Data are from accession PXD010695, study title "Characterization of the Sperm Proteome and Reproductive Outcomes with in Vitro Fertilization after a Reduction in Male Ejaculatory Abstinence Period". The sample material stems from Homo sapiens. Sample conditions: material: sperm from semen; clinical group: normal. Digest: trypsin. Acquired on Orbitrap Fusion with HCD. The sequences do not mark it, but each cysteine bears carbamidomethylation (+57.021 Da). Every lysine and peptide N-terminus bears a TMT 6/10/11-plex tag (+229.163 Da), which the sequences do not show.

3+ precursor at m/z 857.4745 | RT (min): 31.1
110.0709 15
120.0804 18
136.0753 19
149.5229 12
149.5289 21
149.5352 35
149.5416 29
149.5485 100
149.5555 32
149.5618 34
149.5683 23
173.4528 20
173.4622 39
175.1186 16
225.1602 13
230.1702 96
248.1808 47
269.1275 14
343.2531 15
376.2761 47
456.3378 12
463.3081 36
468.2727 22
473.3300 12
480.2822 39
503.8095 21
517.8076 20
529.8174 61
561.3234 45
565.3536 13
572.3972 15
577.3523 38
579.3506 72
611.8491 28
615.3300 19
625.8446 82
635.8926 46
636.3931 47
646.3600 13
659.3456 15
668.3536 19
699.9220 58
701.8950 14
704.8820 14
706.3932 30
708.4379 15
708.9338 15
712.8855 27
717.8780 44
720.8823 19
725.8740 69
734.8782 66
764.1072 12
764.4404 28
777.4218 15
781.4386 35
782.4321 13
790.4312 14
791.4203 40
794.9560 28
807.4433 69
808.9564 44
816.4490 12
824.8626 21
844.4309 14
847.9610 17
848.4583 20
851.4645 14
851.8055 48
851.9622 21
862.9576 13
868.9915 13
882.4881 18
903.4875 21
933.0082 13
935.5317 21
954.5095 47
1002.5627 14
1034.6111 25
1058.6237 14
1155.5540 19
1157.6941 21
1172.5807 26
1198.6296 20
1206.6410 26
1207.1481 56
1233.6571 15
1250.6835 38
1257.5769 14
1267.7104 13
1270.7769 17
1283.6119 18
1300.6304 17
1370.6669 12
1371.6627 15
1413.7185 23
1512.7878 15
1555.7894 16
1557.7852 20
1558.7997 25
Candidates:
- ENKEVVLQW(diox)FTENSK 90%
Modifications: dioxidation on W9
Share of listed intensity explained: 36%
Taxon: Homo sapiens
Order taken from the database: E1-E4
Peak assignments:
376.2761  y1
463.3081  y2
577.3523  y3
706.3932  y4
807.4433  y5
954.5095  y6
1172.5807  y7
1300.6304  y8
1413.7185  y9
1512.7878  y10
480.2822  b4 2+
1058.6237  b5
529.8174  b5 2+
1157.6941  b6
579.3506  b6 2+
1270.7769  b7
635.8926  b7 2+
699.9220  b8 2+
808.9564  b9 2+
882.4881  b10 2+
933.0082  b11 2+
1155.5540  y7-NH3
1283.6119  y8-NH3
851.4645  p-H2O 3+
851.8055  p-NH3 3+
120.0804  Imm-F
230.1702  cleaved tag
636.3931  b7 2+ iso1